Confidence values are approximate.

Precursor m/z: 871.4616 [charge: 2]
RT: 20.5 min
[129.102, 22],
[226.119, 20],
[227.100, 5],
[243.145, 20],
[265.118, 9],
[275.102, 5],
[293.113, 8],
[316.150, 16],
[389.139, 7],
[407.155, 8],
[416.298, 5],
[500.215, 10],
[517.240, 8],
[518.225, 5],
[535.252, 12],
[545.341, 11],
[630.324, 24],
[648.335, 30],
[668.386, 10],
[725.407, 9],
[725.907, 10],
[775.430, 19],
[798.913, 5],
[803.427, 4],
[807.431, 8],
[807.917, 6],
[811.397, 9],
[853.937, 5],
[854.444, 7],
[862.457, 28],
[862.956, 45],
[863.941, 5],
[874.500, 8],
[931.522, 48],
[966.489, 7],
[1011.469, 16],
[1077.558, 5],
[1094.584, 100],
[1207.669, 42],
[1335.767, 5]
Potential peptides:
1. EYNKIYGVTEERLK 99%
PTMs: none
Elemental formula: C78H124N20O25
Bond coverage: 9 of 13
Taxon: Akkermansia muciniphila
Measured neutral mass: 1740.909 Da
Order not shown by the fragments: E1-Y2, T9-E10, R12-K14
Peak identities: 416.30 = y3 | 545.34 = y4 | 775.43 = y6 | 874.50 = y7 | 931.52 = y8 | 1094.58 = y9 | 1207.67 = y10 | 1335.77 = y11 | 668.39 = y11^2 | 725.41 = y12^2 | 293.11 = b2 | 407.16 = b3 | 535.25 = b4 | 648.34 = b5 | 811.40 = b6 | 129.10 = y1-18 | 1077.56 = y9-17 | 275.10 = b2-18 | 517.24 = b4-18 | 518.23 = b4-17 | 630.32 = b5-18 | 265.12 = a2 | 862.46 = parent-18^2 | 243.15 = internal-NK | 725.91 = y12^2 iso1 | 862.96 = parent-18^2 iso1

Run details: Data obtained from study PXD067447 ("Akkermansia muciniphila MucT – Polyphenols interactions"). The sample under study is from Akkermansia muciniphila ATCC BAA-835. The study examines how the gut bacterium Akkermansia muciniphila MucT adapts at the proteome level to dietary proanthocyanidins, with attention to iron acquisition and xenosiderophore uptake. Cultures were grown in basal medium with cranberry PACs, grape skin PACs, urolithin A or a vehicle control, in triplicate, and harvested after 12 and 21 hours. Sample details: strain: MucT (ATCC BAA-835); material: cells; medium: basal medium; treatment: vehicle control; time: 12 h. Protein cleavage by trypsin. Instrument: Orbitrap Exploris 480; fragmentation: HCD.